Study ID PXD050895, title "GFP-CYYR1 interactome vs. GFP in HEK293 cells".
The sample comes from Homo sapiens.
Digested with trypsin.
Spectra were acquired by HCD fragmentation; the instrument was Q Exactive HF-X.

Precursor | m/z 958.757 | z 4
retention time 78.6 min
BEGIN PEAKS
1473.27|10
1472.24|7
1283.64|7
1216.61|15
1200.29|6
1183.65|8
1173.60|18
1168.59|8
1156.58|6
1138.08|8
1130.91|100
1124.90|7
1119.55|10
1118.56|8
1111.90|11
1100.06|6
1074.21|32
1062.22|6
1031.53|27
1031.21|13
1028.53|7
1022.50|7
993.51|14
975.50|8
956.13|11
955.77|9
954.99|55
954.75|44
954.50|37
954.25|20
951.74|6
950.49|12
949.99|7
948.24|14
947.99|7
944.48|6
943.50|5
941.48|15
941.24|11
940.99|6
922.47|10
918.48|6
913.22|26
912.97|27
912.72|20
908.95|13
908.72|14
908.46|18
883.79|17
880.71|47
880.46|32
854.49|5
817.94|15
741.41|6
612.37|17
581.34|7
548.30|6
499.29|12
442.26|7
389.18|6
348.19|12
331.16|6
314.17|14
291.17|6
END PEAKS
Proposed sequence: ALEKGIEILTDMSRPVELSDRETLLNSATTSLNSK (0.90)
Elemental formula: C162H279N45O59S | Share of listed intensity explained: 79% | Bond coverage: 17 of 34 | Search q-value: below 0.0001 | Neutral mass: 3830.999 Da | Residues whose order the peaks leave open: L9-D11, M12-R14, P15-E17, L18-D20, R21-L25, S27-T30, S31-L32, S34-K35
What each peak is: b3 (314.17), y3-NH3 (331.16), y3 (348.19), b4 (442.26), b5 (499.29), y5 (548.30), b6 (612.37), b7 (741.41), y15²⁺ (817.94), b8 (854.49), y32⁴⁺ (880.46), y32⁴⁺ M+1 (880.71), y24³⁺ (883.79), y9 (908.46), y33⁴⁺ (912.72), y33⁴⁺ M+1 (912.97), y33⁴⁺ M+2 (913.22), y34⁴⁺ (940.99), y34⁴⁺ M+1 (941.24), y34⁴⁺ M+2 (941.48), p-H2O⁴⁺ (954.25), p-NH3⁴⁺ (954.50), p-NH3⁴⁺ M+1 (954.75), p-NH3⁴⁺ M+2 (954.99), y18²⁺ (975.50), y27³⁺ (993.51), y10 (1022.50), y28³⁺ (1031.21), y19-NH3²⁺ (1031.53), y29³⁺ (1074.21), y30³⁺ (1111.90), y11-NH3 (1118.56), y31³⁺ (1130.91), y21²⁺ (1138.08), b21-H2O²⁺ (1168.59), y32³⁺ (1173.60), b11 (1183.65), b33³⁺ (1200.29), y33³⁺ (1216.61), b23-H2O²⁺ (1283.64)